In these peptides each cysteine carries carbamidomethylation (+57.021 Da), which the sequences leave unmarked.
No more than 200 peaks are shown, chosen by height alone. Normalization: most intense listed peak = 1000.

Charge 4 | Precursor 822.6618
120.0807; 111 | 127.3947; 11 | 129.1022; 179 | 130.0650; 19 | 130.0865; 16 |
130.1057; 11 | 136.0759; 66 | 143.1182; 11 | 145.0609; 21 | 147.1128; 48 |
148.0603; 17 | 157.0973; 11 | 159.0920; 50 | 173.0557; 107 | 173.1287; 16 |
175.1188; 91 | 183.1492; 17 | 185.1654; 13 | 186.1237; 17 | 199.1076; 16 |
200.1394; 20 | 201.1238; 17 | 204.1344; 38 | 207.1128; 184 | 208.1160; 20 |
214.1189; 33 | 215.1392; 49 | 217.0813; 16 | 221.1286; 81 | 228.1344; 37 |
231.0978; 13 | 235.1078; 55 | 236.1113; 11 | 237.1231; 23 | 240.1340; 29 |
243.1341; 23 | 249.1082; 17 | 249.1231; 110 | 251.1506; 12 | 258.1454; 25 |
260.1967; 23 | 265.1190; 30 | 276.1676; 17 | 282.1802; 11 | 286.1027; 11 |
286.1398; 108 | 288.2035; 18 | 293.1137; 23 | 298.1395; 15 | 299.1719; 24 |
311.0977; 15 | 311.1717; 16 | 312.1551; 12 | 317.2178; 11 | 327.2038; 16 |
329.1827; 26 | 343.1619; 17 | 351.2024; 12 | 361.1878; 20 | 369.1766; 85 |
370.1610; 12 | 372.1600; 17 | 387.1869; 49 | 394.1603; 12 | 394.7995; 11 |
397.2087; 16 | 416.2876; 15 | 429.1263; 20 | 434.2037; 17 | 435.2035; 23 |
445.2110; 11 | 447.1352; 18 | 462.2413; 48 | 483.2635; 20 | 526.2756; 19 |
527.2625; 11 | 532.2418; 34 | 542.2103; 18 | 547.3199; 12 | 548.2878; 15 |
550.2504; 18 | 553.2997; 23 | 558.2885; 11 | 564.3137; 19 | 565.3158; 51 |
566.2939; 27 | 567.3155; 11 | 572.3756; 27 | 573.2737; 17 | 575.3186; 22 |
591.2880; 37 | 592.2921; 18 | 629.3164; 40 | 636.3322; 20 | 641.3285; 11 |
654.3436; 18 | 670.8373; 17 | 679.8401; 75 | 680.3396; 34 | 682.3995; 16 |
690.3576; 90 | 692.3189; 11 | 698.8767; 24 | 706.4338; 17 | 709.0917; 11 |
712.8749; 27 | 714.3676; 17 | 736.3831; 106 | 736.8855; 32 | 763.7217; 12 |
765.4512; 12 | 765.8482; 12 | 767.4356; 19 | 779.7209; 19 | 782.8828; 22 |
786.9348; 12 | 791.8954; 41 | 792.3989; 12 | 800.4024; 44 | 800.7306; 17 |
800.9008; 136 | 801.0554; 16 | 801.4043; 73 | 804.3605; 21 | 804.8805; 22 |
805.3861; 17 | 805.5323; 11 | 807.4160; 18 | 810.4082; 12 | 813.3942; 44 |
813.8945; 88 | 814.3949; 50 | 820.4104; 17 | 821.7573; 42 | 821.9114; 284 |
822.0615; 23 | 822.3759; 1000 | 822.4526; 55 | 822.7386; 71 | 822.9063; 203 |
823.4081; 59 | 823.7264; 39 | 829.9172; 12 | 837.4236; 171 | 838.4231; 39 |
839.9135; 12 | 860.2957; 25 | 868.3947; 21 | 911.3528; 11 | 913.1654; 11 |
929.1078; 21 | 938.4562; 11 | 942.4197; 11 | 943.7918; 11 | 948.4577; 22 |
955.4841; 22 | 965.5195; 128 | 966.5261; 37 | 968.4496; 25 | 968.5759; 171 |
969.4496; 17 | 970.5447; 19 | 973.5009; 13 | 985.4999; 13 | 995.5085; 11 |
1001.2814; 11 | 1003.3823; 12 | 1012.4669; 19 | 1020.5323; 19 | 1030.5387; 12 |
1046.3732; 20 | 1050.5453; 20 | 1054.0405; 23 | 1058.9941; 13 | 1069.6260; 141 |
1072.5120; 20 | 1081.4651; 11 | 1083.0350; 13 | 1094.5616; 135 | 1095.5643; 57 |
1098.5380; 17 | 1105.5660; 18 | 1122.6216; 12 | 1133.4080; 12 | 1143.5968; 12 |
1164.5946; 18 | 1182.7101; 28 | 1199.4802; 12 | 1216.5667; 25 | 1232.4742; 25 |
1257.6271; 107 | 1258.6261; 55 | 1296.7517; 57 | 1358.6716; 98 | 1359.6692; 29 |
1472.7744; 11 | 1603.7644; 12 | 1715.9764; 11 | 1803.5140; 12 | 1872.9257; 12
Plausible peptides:
- [Acetyl]-M[Oxidation]LPDETTDLRTVEKELTYEKFVEWTR (90%)
PTMs: acetylation on the N-terminus and oxidation on M1; Calculated monoisotopic mass: 3286.6068 Da; Error: +3.4 ppm; Matched intensity: 27%; Protein: Serpin B6 (SERPINB6, P35237); Location: 233-258; Protein's organism: Homo sapiens; Measured neutral mass: 3286.618 Da
Interpreted peaks: {"120.0807": "immonium F", "136.0759": "immonium Y", "159.0920": "immonium W", "175.1188": "y(1)", "276.1676": "y(2)", "369.1766": "EKE-H2O internal", "387.1869": "EKE internal", "394.1603": "TYE internal", "462.2413": "y(3)", "483.2635": "y(7)(2+)", "573.2737": "y(4)-H2O", "591.2880": "y(4)", "592.2921": "y(4) 13C", "629.3164": "y(9)(2+)", "670.8373": "y(10)-H2O(2+)", "679.8401": "y(10)(2+)", "680.3396": "y(10)(2+) 13C", "690.3576": "y(5)", "736.3831": "y(11)(2+)", "736.8855": "y(11)(2+) 13C", "791.8954": "y(12)-H2O(2+)", "792.3989": "y(12)-H2O(2+) 13C", "800.9008": "y(12)(2+)", "801.4043": "y(12)(2+) 13C", "837.4236": "y(6)", "838.4231": "y(6) 13C", "965.5195": "y(7)", "966.5261": "y(7) 13C", "1020.5323": "y(16)-H2O(2+)", "1094.5616": "y(8)", "1095.5643": "y(8) 13C", "1257.6271": "y(9)", "1258.6261": "y(9) 13C", "1358.6716": "y(10)", "1359.6692": "y(10) 13C"}

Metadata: The specimen is from Homo sapiens. The sample: clinical group: histologically normal; time: adult; material: natural killer cells; extract: basic reversed-phase peptide fractionation; method: basic reversed-phase fractionation, LTQ Orbitrap Elite; fraction: 17. Dissociation method: HCD.